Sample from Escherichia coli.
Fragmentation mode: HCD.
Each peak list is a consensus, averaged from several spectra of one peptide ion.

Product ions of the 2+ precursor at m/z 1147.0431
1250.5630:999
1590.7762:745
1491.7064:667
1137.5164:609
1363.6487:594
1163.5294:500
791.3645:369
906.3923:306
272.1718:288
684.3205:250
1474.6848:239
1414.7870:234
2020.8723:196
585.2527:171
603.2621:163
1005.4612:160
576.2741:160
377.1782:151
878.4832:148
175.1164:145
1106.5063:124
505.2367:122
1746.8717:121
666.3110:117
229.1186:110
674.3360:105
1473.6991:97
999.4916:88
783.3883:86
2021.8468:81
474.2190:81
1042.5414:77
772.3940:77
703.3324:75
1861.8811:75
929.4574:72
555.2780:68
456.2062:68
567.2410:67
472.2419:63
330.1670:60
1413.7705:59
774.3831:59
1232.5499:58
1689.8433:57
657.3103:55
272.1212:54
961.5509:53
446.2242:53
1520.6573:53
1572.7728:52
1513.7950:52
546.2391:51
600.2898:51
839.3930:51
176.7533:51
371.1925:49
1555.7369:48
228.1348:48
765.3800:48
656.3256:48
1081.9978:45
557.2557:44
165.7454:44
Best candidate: VETTDGVVQ(deam)LSGTVDSQAQSDR
Posterior probability: 99%
Close rivals: n/a
Modifications: deamidation on Q9 | Bonds covered: 15 of 21 | Protein's organism: Escherichia coli
What each peak is: 1250.5630 = y12, 1363.6487 = y13, 1163.5294 = y11, 791.3645 = y7, 906.3923 = y8, 684.3205 = b7-H2O, 1474.6848 = y14-H2O, 585.2527 = b6-H2O, 603.2621 = b6, 1005.4612 = y9, 576.2741 = y5, 377.1782 = y3, 175.1164 = y1, 1106.5063 = y10, 505.2367 = y4, 229.1186 = b2, 783.3883 = b8-H2O, 330.1670 = b3, 1232.5499 = y12-H2O, 272.1212 = int(DGV), 546.2391 = b5, 371.1925 = int(DGVV)